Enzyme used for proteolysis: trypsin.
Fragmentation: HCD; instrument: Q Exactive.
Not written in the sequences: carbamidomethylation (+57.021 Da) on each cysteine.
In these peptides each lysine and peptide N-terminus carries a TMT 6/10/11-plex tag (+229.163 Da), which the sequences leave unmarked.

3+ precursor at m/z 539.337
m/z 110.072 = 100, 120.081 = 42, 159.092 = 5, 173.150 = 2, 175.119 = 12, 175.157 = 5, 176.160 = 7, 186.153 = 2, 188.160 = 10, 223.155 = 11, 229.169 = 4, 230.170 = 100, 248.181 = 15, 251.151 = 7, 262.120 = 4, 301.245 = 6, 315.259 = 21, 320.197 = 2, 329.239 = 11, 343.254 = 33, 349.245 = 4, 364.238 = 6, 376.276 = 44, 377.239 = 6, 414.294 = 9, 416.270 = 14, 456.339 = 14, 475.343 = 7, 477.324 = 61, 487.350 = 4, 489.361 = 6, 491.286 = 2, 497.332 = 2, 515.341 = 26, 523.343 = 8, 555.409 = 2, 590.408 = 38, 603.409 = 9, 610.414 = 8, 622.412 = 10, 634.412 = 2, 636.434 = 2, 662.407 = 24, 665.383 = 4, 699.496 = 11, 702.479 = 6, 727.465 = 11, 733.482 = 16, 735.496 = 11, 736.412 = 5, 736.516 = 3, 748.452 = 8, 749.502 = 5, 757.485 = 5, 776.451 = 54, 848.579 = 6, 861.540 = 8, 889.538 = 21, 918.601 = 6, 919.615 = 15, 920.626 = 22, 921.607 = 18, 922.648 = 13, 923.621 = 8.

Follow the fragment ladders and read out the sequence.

The precursor is at m/z 539.337, its charge is 3+, and its neutral mass is 1614.989 Da.

y series, read from the C-terminus, beginning at water plus a proton (19.018):
y1 376.276: +357.258 = K(+229.16)
y2 477.324: +101.048 = T
y3 590.408: +113.084 = L/I
y4 727.465: +137.057 = H
Whole peptide (MH+) minus the last y ion: 888.53 = unidentified residues

Take a proton (1.007) as the start and read the b series from the N-terminus:
b1 329.239: +328.232 = V with the terminal +229.16
b2 416.270: +87.031 = S
b3 515.341: +99.071 = V
b4 662.407: +147.066 = F
b5 776.451: +114.044 = N
b6 889.538: +113.087 = L/I

The spectrum matches VSVFNLHITK, whose calculated mass is 1614.986 Da. These steps cannot tell L from I.

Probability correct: 99%
Fragment assignments:
imm(H)	110.072
imm(F)	120.081
LH-CO internal	223.155
intact tag	230.170
LH internal	251.151
FN internal	262.120
a_1	301.245
b_1	329.239
y_4++	364.238
y_1	376.276
b_2	416.270
y_2	477.324
a_3	487.350
b_3-H2O	497.332
b_3	515.341
y_3	590.408
a_4	634.412
b_4	662.407
y_4	727.465
a_5	748.452
b_5	776.451
a_6	861.540
b_6	889.538